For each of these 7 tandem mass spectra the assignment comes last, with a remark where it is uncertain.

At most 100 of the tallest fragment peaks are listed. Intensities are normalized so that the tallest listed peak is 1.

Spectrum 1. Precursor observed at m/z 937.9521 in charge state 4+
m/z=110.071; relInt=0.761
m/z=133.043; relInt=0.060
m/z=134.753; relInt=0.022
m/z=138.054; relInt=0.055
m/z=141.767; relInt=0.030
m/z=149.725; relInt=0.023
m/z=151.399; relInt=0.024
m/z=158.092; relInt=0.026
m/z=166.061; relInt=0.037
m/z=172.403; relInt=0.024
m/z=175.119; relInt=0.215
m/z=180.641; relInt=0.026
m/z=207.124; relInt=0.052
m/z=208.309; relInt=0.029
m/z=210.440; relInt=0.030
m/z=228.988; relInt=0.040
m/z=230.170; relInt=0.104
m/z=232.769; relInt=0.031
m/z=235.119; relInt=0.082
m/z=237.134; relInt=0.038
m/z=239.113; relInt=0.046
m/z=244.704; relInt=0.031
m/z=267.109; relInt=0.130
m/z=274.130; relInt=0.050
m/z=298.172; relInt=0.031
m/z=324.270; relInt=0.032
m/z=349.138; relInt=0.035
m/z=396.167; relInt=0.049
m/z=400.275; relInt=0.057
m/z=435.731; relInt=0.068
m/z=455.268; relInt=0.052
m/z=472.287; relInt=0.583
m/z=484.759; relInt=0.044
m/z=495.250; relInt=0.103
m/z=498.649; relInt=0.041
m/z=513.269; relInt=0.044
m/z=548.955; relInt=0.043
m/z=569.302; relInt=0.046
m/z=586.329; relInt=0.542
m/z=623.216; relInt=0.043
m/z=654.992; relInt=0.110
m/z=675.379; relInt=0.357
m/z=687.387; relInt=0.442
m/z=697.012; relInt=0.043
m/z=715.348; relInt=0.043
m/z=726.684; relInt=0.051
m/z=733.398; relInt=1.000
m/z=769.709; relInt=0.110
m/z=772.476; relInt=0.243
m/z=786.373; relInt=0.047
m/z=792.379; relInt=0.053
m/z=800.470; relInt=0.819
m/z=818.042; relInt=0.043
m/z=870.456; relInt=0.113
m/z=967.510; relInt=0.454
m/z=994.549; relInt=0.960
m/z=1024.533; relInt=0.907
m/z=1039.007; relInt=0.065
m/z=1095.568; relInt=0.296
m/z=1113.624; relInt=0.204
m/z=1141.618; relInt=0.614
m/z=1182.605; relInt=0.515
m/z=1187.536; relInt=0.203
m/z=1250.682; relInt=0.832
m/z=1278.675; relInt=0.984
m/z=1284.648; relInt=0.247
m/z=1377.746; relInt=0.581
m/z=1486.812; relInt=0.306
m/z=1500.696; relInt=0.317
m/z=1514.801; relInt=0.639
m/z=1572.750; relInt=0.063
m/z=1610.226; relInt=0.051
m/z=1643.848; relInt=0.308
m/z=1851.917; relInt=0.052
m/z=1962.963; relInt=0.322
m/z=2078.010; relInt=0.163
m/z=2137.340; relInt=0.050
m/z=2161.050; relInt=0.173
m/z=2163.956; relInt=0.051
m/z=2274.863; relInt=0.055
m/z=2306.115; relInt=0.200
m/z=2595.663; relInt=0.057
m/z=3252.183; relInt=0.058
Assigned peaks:
- H immonium, 110.071
- C(cam) immonium, 133.043
- y1-NH3, 158.092
- y1, 175.119
- internal PH-CO, 207.124
- whole tag, 230.170
- internal PH, 235.119
- internal HV, 237.134
- internal HE-CO, 239.113
- internal HE, 267.109
- b2, 400.275
- y7++, 435.731
- y4, 472.287
- y5-NH3, 569.302
- y5, 586.329
- b16+++, 654.992
- b5, 687.387
- b18+++, 726.684
- y6, 733.398
- a6, 772.476
- y15++, 786.373
- b6, 800.470
- y7, 870.456
- y8, 967.510
- b8, 994.549
- y9, 1024.533
- b17++, 1039.007
- y10, 1095.568
- a9, 1113.624
- b9, 1141.618
- y11, 1182.605
- a10, 1250.682
- b10, 1278.675
- b11, 1377.746
- a12, 1486.812
- y14, 1500.696
- b12, 1514.801
- b13, 1643.848
- b16, 1962.963
- b20, 2306.115
Best candidate: [TMT6plex]-GLTEGLHGFHVHEFGDNTAGC[Carbamidomethyl]TSAGPHFNPLSR, very high, 99%
Mass error: -0.3 ppm
Explained intensity: 83%
Cleavages seen: 23 of 32
Protein match: Superoxide dismutase [Cu-Zn] (SOD1, P00441)
Residues: 38-70

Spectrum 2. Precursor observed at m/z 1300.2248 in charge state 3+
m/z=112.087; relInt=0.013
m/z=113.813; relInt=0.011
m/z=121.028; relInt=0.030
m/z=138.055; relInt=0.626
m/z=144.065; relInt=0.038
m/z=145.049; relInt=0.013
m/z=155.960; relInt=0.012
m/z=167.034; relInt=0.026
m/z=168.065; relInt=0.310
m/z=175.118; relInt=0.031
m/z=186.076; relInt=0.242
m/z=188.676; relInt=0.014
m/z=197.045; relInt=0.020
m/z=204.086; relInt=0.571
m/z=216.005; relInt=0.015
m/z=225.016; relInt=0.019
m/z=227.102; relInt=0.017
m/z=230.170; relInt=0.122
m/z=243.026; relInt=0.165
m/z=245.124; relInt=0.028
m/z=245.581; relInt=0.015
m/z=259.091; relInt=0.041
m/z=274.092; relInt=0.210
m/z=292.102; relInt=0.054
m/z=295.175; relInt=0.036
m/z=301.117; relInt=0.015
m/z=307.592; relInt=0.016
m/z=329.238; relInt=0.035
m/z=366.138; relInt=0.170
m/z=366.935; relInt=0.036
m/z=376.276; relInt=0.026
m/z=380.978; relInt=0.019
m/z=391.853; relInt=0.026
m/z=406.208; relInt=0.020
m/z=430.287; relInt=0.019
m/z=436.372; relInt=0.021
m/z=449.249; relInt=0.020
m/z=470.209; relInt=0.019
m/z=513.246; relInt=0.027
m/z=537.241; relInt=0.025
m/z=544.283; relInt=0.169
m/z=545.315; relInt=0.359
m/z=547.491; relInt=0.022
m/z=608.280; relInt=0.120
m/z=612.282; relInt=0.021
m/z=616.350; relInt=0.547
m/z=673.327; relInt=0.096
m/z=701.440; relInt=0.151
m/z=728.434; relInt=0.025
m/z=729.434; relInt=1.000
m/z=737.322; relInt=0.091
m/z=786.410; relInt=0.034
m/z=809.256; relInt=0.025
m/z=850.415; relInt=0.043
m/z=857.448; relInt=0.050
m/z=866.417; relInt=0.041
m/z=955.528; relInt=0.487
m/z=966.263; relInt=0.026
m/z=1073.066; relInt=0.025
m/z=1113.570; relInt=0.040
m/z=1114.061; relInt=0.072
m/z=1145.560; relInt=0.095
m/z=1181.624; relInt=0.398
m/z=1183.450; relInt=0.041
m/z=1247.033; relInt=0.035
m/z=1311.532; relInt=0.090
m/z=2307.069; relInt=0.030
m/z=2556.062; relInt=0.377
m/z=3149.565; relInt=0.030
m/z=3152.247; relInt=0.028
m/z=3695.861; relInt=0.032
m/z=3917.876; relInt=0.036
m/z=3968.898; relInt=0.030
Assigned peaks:
- R-NH3 immonium, 112.087
- y1, 175.118
- internal PE, 227.102
- whole tag, 230.170
- y2-NH3, 245.124
- internal EE, 259.091
- b1, 329.238
- b2, 430.287
- internal PPGAM[Oxidation], 470.209
- y4, 537.241
- y5-CH4SO, 544.283
- b3, 545.315
- y5, 608.280
- b4, 616.350
- y6-CH4SO, 673.327
- a5, 701.440
- b5, 729.434
- y6, 737.322
- y7-CH4SO, 786.410
- y7, 850.415
- y8-CH4SO, 857.448
- b7, 955.528
- b9, 1181.624
- y28-H2O, 3152.247
Best candidate: [TMT6plex]-VTDALPEPEPPGAM[Oxidation]AAS[Phospho]EDEEEEEEALEAM[Oxidation]QSR, high, 90%
Mass error: -0.3 ppm
Explained intensity: 50%
Cleavages seen: 12 of 32
Protein match: Charged multivesicular body protein 3 (CHMP3, Q9Y3E7)
Residues: 184-216

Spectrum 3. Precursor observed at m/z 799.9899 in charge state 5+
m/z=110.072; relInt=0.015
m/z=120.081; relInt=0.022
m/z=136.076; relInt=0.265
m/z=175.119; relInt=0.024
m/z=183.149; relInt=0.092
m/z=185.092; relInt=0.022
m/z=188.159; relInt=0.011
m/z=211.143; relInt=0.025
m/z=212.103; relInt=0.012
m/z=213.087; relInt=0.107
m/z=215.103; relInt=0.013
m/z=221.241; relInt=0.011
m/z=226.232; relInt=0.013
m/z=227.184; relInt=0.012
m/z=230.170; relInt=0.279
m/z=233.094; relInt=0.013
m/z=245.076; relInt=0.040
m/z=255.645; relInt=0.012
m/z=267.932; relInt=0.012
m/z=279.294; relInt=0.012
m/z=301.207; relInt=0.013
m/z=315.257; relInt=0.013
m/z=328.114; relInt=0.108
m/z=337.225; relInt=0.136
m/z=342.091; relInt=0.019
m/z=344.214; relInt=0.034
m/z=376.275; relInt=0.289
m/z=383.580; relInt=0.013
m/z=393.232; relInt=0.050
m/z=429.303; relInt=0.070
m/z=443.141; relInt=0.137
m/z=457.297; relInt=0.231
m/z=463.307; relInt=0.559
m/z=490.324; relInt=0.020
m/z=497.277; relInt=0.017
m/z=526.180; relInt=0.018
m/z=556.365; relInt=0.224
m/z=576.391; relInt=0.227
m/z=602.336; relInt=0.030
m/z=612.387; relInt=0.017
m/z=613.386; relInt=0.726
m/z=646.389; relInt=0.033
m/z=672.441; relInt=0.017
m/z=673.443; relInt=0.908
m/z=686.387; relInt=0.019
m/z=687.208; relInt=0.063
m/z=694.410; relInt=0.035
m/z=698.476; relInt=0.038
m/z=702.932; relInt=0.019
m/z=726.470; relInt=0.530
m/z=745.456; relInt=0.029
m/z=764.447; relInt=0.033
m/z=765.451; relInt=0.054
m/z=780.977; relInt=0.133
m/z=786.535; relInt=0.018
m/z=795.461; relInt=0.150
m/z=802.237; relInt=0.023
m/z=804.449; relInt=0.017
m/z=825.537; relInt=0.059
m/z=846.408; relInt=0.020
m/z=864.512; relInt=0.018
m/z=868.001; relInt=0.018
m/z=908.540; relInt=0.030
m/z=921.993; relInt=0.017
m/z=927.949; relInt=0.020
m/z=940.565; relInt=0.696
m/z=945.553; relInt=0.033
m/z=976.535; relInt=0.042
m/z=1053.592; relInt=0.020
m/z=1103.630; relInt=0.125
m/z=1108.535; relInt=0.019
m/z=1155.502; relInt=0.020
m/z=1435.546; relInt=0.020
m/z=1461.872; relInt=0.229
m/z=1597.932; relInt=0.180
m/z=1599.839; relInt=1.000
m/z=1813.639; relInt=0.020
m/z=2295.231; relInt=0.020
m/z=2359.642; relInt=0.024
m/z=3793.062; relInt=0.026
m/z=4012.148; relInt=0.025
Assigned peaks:
- Y immonium, 136.076
- internal LP-CO, 183.149
- internal PD-CO, 185.092
- internal LP, 211.143
- internal PD, 213.087
- internal VD, 215.103
- whole tag, 230.170
- internal DE, 245.076
- internal PDD, 328.114
- y4++, 337.225
- b2, 344.214
- y1, 376.275
- a3, 429.303
- internal PDDD, 443.141
- b3, 457.297
- y2, 463.307
- b4, 556.365
- y3, 576.391
- internal EDK[TMT6plex], 602.336
- b5, 613.386
- y4, 673.443
- internal PDDDED, 687.208
- a6, 698.476
- b6, 726.470
- y5, 786.535
- b7, 825.537
- b8, 940.565
- b9, 1103.630
Best candidate: [TMT6plex]-GGLVGLVDYPDDDEDDDEDEDK[TMT6plex]EDTLPLSK[TMT6plex], high, 90%
Mass error: -0.5 ppm
Explained intensity: 69%
Cleavages seen: 13 of 29
Protein match: Serine/threonine-protein phosphatase 4 regulatory subunit 3A (PPP4R3A, Q6IN85)
Residues: 798-827

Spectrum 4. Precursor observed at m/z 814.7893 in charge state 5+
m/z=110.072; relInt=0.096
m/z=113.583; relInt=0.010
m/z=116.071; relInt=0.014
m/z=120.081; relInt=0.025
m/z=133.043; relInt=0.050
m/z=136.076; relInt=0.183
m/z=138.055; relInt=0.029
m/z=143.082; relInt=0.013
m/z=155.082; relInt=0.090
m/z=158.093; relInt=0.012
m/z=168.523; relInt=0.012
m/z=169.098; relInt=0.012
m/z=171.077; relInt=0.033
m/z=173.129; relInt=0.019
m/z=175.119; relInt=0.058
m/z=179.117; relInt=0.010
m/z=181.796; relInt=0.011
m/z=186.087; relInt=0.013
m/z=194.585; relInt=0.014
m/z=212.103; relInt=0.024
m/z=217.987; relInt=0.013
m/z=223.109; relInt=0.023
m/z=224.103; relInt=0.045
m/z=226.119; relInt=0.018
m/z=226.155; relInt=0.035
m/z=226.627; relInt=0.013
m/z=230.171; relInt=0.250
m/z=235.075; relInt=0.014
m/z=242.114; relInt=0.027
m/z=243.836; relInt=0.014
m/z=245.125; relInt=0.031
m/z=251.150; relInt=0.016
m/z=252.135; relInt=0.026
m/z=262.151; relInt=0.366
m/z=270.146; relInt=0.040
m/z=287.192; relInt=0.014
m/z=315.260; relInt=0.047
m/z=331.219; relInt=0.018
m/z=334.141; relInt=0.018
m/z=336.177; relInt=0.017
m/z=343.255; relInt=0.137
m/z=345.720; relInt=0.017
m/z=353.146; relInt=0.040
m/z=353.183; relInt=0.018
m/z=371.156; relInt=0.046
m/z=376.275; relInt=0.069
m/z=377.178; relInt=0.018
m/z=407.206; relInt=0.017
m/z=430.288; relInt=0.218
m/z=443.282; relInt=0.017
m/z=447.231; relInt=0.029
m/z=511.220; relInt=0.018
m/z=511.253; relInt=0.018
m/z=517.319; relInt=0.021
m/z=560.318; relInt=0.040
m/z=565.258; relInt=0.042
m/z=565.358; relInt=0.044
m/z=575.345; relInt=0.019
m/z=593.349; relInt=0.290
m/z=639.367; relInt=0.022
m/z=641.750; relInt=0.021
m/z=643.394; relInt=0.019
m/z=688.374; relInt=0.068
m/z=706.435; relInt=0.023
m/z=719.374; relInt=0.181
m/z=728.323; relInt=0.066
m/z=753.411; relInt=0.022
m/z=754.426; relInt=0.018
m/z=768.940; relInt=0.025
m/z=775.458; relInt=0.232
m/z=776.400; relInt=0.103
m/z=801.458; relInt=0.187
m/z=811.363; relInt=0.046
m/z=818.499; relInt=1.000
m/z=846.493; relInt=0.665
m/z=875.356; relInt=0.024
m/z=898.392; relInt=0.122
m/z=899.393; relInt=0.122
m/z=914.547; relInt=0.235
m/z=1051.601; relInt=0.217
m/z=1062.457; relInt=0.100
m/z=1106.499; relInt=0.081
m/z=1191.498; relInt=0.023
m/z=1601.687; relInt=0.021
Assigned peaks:
- H immonium, 110.072
- C(cam) immonium, 133.043
- y1-NH3, 158.093
- y1, 175.119
- whole tag, 230.171
- internal TPA-H2O, 252.135
- internal TPA, 270.146
- b1, 331.219
- y6-NH3++, 336.177
- b2, 430.288
- y4, 447.231
- b3, 517.319
- y5, 560.318
- y6, 688.374
- b5, 719.374
- b6, 776.400
- y7, 801.458
- y8, 914.547
- y9, 1051.601
- b9-H3PO4, 1106.499
Best candidate: [TMT6plex]-TVSSDGC[Carbamidomethyl]ST[Phospho]PSREEGGC[Carbamidomethyl]SLASTPATTLHLLQLSGQR, very low, 30%; [TMT6plex]-TVSSDGC[Carbamidomethyl]S[Phospho]TPSREEGGC[Carbamidomethyl]SLASTPATTLHLLQLSGQR, very low, 15%; [TMT6plex]-TVSSDGC[Carbamidomethyl]STPSREEGGC[Carbamidomethyl]SLAST[Phospho]PATTLHLLQLSGQR, very low, 15%; [TMT6plex]-TVSSDGC[Carbamidomethyl]STPSREEGGC[Carbamidomethyl]SLAS[Phospho]TPATTLHLLQLSGQR, very low, 5%; something unlisted, very low, 35%

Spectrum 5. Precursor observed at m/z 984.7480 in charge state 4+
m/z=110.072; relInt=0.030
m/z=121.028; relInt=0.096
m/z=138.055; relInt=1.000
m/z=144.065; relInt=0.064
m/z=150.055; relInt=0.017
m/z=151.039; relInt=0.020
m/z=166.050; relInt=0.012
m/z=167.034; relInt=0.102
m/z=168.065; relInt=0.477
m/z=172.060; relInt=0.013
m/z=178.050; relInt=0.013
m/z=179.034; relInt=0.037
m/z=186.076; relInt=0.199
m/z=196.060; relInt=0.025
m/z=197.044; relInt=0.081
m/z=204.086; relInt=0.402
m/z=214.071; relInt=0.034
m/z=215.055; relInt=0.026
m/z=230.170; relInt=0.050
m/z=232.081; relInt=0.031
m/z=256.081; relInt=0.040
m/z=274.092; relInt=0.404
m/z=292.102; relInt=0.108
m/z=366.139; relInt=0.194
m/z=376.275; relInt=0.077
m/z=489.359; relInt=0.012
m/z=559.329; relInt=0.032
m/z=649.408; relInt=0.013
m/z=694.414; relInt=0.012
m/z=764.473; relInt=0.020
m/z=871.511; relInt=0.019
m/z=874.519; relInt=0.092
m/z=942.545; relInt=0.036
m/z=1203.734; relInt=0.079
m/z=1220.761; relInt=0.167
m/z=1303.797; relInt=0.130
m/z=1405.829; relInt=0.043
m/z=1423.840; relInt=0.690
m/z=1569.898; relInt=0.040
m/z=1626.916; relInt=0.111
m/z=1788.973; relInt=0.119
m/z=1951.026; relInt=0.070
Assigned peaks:
- H immonium, 110.072
- whole tag, 230.170
- y1, 376.275
- b3, 559.329
- y4, 649.408
- b7, 871.511
- y6, 874.519
- b8, 942.545
Best candidate: [TMT6plex]-TIDLGAAAHYTGDK[TMT6plex]ASPDQNASTHT[Phospho]PQSSVK[TMT6plex], very low, 20%; [TMT6plex]-TIDLGAAAHYTGDK[TMT6plex]AS[Phospho]PDQNASTHTPQSSVK[TMT6plex], very low, 15%; [TMT6plex]-TIDLGAAAHY[Phospho]TGDK[TMT6plex]ASPDQNASTHTPQSSVK[TMT6plex], very low, 10%; something unlisted, low, 55%

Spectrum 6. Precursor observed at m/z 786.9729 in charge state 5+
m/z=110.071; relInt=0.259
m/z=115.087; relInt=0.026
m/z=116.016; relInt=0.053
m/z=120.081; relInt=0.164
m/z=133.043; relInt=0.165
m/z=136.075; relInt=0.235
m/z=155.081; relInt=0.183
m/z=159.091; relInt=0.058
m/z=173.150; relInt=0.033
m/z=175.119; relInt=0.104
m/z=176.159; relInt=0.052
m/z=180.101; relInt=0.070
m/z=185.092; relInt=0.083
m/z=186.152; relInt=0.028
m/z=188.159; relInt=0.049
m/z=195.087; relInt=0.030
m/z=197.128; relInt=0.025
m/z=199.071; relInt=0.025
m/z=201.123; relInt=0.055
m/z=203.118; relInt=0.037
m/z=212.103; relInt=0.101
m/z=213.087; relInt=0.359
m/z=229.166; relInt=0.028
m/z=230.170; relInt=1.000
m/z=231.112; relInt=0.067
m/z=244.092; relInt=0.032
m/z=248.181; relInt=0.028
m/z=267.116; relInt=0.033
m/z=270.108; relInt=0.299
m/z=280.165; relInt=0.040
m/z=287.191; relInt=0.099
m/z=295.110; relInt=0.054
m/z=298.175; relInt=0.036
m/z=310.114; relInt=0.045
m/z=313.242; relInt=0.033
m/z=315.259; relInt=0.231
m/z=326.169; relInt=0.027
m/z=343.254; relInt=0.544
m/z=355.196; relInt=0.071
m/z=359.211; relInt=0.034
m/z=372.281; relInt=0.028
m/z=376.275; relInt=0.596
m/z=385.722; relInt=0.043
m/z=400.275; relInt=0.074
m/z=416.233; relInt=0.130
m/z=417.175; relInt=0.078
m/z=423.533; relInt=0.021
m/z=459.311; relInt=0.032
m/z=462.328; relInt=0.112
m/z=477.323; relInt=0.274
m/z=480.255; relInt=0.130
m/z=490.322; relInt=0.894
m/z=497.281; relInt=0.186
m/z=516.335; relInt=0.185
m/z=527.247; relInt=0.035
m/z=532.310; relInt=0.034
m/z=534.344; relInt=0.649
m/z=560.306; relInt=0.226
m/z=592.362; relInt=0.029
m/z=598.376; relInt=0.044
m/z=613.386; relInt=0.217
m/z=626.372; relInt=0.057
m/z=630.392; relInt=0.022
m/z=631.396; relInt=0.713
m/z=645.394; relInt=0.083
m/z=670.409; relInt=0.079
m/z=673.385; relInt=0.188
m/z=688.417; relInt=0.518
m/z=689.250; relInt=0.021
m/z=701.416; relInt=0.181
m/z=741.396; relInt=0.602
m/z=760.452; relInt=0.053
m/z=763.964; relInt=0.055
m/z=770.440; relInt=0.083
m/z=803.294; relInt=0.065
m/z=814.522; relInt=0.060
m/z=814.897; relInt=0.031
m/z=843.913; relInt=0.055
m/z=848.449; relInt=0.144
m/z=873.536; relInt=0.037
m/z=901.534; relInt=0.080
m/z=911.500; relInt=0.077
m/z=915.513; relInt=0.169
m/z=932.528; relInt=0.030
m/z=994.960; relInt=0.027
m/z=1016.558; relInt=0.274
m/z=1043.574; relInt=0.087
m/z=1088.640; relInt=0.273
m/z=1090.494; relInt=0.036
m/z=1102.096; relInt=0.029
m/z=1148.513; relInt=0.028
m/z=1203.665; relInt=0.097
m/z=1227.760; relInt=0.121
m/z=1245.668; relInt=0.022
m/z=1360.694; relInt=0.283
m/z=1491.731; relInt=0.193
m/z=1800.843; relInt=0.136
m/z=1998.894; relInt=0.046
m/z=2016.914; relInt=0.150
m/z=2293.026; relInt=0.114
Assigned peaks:
- H immonium, 110.071
- F immonium, 120.081
- C(cam) immonium, 133.043
- Y immonium, 136.075
- internal GP, 155.081
- internal PD-CO, 185.092
- internal HG, 195.087
- internal SL, 201.123
- internal PN, 212.103
- internal PD, 213.087
- whole tag, 230.170
- internal DQ, 244.092
- internal M[Oxidation]F-CO, 267.116
- internal GPD, 270.108
- internal M[Oxidation]F, 295.110
- internal HGD, 310.114
- a1, 315.259
- internal PDI, 326.169
- b1, 343.254
- y1, 376.275
- internal FGPD, 417.175
- y2-H2O, 459.311
- a2, 462.328
- y2, 477.323
- b2, 490.322
- y3-H2O, 516.335
- internal PNSLD, 527.247
- y3, 534.344
- y4-H2O, 613.386
- y4, 631.396
- y5-H2O, 670.409
- y5, 688.417
- b4, 701.416
- b5-H2O, 770.440
- b12++, 814.897
- y6, 848.449
- a6, 873.536
- b6, 901.534
- b7, 1016.558
- b17++, 1090.494
- b9, 1245.668
- b10, 1360.694
- b11, 1491.731
- b14, 1800.843
- b16-H2O, 1998.894
- b16, 2016.914
Best candidate: [TMT6plex]-LFPNSLDQTDMHGDSEYNIM[Oxidation]FGPDIC[Carbamidomethyl]GPGTK[TMT6plex], very high, 99%
Mass error: -0.9 ppm
Explained intensity: 70%
Cleavages seen: 18 of 30
Protein match: Calreticulin (CALR, P27797)
Residues: 112-142

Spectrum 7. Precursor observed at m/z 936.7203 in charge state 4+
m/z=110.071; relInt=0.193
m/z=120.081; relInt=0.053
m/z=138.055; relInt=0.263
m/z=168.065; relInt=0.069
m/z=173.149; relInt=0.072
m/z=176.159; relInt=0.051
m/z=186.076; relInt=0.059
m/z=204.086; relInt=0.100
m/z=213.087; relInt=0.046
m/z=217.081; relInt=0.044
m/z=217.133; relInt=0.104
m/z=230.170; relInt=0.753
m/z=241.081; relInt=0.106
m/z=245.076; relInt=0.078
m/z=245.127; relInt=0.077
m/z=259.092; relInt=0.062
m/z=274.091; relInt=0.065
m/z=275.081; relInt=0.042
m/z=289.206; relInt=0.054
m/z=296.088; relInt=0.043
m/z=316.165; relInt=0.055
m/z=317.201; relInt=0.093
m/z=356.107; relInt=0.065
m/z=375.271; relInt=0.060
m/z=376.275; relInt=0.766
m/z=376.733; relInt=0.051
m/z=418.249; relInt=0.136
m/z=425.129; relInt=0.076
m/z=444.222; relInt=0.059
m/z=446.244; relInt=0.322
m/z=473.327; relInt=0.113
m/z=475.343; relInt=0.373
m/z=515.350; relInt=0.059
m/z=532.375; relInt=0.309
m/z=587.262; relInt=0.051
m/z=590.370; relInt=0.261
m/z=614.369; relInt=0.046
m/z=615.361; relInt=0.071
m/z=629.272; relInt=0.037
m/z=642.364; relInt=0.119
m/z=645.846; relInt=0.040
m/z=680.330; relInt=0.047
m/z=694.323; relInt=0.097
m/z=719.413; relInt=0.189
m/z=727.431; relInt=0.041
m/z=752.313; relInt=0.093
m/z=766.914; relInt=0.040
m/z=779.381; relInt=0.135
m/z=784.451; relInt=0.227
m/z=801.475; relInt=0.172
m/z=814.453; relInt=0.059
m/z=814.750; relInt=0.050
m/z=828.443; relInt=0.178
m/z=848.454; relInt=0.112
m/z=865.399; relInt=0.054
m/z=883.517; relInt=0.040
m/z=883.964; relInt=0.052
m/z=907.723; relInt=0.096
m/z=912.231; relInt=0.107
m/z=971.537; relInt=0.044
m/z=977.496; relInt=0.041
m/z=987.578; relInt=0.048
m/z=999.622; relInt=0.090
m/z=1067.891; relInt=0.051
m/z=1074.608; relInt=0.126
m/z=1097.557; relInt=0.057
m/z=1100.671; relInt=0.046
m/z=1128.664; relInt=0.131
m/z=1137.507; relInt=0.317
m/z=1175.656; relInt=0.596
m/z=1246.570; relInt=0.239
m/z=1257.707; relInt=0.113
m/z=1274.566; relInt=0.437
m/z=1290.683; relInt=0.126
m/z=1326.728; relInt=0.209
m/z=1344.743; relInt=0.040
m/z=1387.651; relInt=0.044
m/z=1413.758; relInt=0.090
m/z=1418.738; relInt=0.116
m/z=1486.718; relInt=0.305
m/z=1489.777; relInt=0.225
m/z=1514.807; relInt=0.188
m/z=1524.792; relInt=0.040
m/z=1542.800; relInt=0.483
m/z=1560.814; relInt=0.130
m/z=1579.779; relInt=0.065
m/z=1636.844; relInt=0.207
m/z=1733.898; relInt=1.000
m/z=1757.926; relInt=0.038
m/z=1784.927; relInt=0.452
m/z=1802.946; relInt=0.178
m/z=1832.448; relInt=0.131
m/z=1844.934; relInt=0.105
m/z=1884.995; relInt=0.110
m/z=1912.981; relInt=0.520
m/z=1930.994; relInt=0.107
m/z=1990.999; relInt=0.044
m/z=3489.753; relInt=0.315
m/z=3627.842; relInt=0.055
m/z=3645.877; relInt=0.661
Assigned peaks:
- F immonium, 120.081
- internal PD, 213.087
- internal ES, 217.081
- internal PF-CO, 217.133
- whole tag, 230.170
- internal EE-H2O, 241.081
- internal PF, 245.127
- internal EE, 259.092
- a1, 289.206
- internal PFA, 316.165
- b1, 317.201
- y1, 376.275
- a2, 418.249
- internal QPFA, 444.222
- b2, 446.244
- y2-NH3, 515.350
- y2, 532.375
- a4, 614.369
- b4, 642.364
- y10++, 645.846
- y4-NH3, 727.431
- y5-NH3, 784.451
- y5, 801.475
- b11-H3PO4++, 828.443
- y6-NH3, 883.517
- precursor-H3PO4++++, 912.231
- y7, 987.578
- b5, 999.622
- y8, 1074.608
- a6, 1100.671
- b6, 1128.664
- y9, 1175.656
- b7, 1257.707
- y10, 1290.683
- b8-H2O, 1326.728
- b8, 1344.743
- b9-H3PO4, 1413.758
- y11, 1418.738
- y12, 1489.777
- b10-H3PO4, 1542.800
- y13, 1636.844
- y14, 1733.898
- b12-H3PO4, 1784.927
- y15-NH3, 1844.934
- b13-H3PO4, 1912.981
- y16, 1990.999
Best candidate: [TMT6plex]-SEPVK[TMT6plex]EESS[Phospho]ELEQPFAQDTSSVGPDRK[TMT6plex], high, 85%; [TMT6plex]-SEPVK[TMT6plex]EES[Phospho]SELEQPFAQDTSSVGPDRK[TMT6plex], very low, 10%
Mass error: -0.7 ppm
Explained intensity: 57%
Cleavages seen: 19 of 26

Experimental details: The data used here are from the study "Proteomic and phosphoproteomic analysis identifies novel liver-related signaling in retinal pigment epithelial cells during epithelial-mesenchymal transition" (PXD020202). Source organism: Homo sapiens. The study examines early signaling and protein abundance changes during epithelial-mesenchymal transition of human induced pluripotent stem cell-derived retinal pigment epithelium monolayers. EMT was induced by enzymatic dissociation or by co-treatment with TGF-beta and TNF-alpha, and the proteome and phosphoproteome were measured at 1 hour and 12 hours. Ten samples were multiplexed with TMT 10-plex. Urea lysis, reduction/alkylation, trypsin digestion, TMT 10-plex labelling, high-pH reversed-phase fractionation (24 global, 12 Fe3+-IMAC phospho fractions), nano C18 LC on Q Exactive, data-dependent HCD top 12. Cleavage enzyme: trypsin. What were the spectra measured on? Q Exactive. Note that fragments of known charge are reported as if singly charged.